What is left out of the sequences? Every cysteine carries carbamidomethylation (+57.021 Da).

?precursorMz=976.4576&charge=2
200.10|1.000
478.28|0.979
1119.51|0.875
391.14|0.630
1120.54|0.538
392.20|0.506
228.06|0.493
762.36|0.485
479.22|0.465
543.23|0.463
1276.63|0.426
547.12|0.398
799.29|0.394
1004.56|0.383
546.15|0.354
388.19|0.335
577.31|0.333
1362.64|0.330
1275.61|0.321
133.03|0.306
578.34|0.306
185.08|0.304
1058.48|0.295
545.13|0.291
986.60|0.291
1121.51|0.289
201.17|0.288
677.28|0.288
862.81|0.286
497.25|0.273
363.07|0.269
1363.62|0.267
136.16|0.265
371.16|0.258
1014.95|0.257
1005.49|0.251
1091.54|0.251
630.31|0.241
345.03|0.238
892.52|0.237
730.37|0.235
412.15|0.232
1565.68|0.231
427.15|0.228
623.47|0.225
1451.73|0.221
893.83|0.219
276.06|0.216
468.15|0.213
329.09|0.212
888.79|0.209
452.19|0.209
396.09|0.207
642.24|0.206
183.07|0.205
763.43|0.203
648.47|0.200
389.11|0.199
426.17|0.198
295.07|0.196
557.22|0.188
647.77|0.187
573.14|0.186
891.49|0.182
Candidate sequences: {"NLCDSSGVDIENAVSPFK": 0.99}
Mods: only the fixed ones
Formula: C82H130N22O31S
Calculated monoisotopic mass: 1950.8993 Da
Precursor mass error: +0.7 ppm
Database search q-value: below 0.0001
Species: Trichodesmium erythraeum
Measured neutral mass: 1950.901 Da
Explained peaks:
200.10 a2+
228.06 b2+
276.06 y2-H2O+
371.16 b3-NH3+
388.19 b3+
391.14 y3+
478.28 y4+
573.14 b5-NH3+
577.31 y5+
630.31 y6-H2O+
648.47 y6+
677.28 b6+
762.36 y7+
763.43 y7+ isotope
862.81 y16++
891.49 y8+
1004.56 y9+
1005.49 y9+ isotope
1119.51 y10+
1120.54 y10+ isotope
1275.61 y12+
1362.64 y13+
1363.62 y13+ isotope

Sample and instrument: Organism of origin: Trichodesmium erythraeum IMS101. Recorded for this sample: strain: IMS101. Proteolysis was carried out with trypsin. Acquired on Orbitrap Fusion. Fragment m/z values are accurate only to about 0.5.